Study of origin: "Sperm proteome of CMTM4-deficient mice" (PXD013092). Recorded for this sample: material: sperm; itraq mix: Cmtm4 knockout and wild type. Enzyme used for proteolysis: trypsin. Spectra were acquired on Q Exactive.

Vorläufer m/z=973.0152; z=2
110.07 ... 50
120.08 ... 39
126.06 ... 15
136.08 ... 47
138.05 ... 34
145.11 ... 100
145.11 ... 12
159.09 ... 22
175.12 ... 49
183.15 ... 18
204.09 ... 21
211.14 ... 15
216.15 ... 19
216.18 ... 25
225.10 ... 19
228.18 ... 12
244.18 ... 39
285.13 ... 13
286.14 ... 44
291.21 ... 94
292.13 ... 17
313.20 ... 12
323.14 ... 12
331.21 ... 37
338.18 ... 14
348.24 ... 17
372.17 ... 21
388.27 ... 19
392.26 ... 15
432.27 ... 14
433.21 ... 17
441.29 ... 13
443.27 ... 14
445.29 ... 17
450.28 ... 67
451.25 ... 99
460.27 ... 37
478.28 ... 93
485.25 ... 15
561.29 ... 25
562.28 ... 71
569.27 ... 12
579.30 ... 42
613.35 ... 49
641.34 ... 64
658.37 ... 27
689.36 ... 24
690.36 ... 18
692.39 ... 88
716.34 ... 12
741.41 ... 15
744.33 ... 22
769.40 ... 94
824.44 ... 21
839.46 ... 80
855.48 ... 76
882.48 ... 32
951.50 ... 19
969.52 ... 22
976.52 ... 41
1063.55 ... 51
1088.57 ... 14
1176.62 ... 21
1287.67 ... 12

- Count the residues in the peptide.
  13 residues long.

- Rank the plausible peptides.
  [+144.1021]-VSFYQLSHFLQC[+57.0215]K[+144.1021] [0.99]

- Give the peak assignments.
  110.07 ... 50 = immonium H
120.08 ... 39 = immonium F
126.06 ... 15 = ?
136.08 ... 47 = immonium Y
138.05 ... 34 = ?
145.11 ... 100 = cleaved tag
145.11 ... 12 = ?
159.09 ... 22 = ?
175.12 ... 49 = ?
183.15 ... 18 = ?
204.09 ... 21 = ?
211.14 ... 15 = ?
216.15 ... 19 = ?
216.18 ... 25 = a1
225.10 ... 19 = internal SH
228.18 ... 12 = ?
244.18 ... 39 = b1
285.13 ... 13 = internal HF
286.14 ... 44 = ?
291.21 ... 94 = y1
292.13 ... 17 = internal YQ
313.20 ... 12 = b2-H2O
323.14 ... 12 = ?
331.21 ... 37 = b2
338.18 ... 14 = internal LSH
348.24 ... 17 = ?
372.17 ... 21 = internal SHF
388.27 ... 19 = ?
392.26 ... 15 = ?
432.27 ... 14 = ?
433.21 ... 17 = ?
441.29 ... 13 = ?
443.27 ... 14 = ?
445.29 ... 17 = ?
450.28 ... 67 = a3
451.25 ... 99 = y2
460.27 ... 37 = b3-H2O
478.28 ... 93 = b3
485.25 ... 15 = internal LSHF
561.29 ... 25 = y3-H2O
562.28 ... 71 = y3-NH3
569.27 ... 12 = ?
579.30 ... 42 = y3
613.35 ... 49 = a4
641.34 ... 64 = b4
658.37 ... 27 = ?
689.36 ... 24 = ?
690.36 ... 18 = ?
692.39 ... 88 = y4
716.34 ... 12 = ?
741.41 ... 15 = a5
744.33 ... 22 = ?
769.40 ... 94 = b5
824.44 ... 21 = ?
839.46 ... 80 = y5
855.48 ... 76 = ?
882.48 ... 32 = b6
951.50 ... 19 = b7-H2O
969.52 ... 22 = b7
976.52 ... 41 = y6
1063.55 ... 51 = y7
1088.57 ... 14 = b8-H2O
1176.62 ... 21 = y8
1287.67 ... 12 = y9-NH3

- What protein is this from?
  Sarcoplasmic/endoplasmic reticulum calcium ATPase 2 (Atp2a2, O55143), residues 864 to 876.

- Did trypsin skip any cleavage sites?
  Count: 0.

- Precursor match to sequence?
  The theoretical m/z is 973.0158, which gives an error of -0.7 ppm.